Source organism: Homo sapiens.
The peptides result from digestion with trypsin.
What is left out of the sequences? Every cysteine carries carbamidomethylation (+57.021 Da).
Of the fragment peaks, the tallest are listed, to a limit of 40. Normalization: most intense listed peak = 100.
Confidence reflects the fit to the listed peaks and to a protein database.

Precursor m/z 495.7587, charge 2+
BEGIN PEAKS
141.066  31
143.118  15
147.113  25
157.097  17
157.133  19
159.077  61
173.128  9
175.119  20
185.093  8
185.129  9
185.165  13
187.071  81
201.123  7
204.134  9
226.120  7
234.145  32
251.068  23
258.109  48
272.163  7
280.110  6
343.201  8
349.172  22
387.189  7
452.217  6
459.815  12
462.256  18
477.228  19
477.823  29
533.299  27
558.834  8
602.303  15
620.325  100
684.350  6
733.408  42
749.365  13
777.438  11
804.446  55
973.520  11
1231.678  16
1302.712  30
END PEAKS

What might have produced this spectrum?
GEALSALDSK
Confidence in the match: 0.99

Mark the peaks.
147.113,y1
157.133,internal-AL-CO
159.077,a2
173.128,internal-LS-CO
185.129,internal-AL
187.071,b2
201.123,internal-LS
234.145,y2
258.109,b3
272.163,internal-ALS
349.172,y3
387.189,internal-SALD
462.256,y4
620.325,y6
733.408,y7
804.446,y8

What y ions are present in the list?
y1, y2, y3, y4, y6, y7 and y8.

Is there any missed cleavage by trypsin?
Missed cleavages: none.